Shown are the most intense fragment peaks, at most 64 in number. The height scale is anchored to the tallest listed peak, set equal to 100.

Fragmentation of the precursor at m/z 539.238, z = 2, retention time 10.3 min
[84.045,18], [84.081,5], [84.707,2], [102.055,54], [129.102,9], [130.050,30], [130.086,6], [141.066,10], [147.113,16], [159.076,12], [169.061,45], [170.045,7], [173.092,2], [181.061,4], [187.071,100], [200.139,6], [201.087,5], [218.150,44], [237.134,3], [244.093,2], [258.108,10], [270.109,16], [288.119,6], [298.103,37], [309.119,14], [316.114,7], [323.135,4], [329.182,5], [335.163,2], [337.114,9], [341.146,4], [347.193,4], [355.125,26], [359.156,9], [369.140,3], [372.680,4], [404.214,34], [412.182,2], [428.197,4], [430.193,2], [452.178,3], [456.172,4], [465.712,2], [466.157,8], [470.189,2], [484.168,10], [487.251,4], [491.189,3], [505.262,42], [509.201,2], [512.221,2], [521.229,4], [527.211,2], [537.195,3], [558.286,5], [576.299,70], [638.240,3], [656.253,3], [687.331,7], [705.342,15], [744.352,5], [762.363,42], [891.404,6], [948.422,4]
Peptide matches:
1. EGEGEATGEAK, very high
Formula: C42H68N12O21
Calculated mass: 1076.4622 Da
Matched intensity: 82%
Source protein: Failed axon connections protein (PLOB_00025530, A0ABN8NQE3)
Position in protein: 354-364
Species: Porites lobata
Neutral mass: 1076.461 Da
Stretches of unproven order: none
Fragment annotation: 187.071 b2+, 576.299 y6+, 102.055 a1+, 169.061 b2-H2O+, 218.150 y2+, 505.262 y5+, 762.363 y8+, 298.103 b3-H2O+, 404.214 y4+, 355.125 b4-H2O+, 84.045 E-H2O immonium, 147.113 y1+, 705.342 y7+, 159.076 a2+, 258.108 int. GEA, 484.168 b5-H2O+, 129.102 y1-H2O+, 359.156 int. GEAT, 316.114 b3+, 687.331 y7-H2O+, 891.404 y9+, 288.119 a3+, 200.139 y2-H2O+, 130.086 y1-NH3+, 744.352 y8-H2O+, 84.081 K-NH3 immonium, 329.182 y3-H2O+, 201.087 int. EA, 558.286 y6-H2O+, 372.680 y8-H2O++, 347.193 y3+, 487.251 y5-H2O+, 948.422 y10+, 656.253 b7-H2O+, 244.093 int. GEG, 173.092 int. AT, 465.712 y10-H2O++

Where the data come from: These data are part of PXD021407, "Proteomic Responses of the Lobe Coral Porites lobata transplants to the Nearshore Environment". The sample under study is from Porites lobata. Conditions of this sample: material: coral fragment; extract: host S9 post-mitochondrial protein fraction, tryptic digest. Enzyme: trypsin. The mass spectrometer used was Q Exactive, with HCD as the fragmentation method.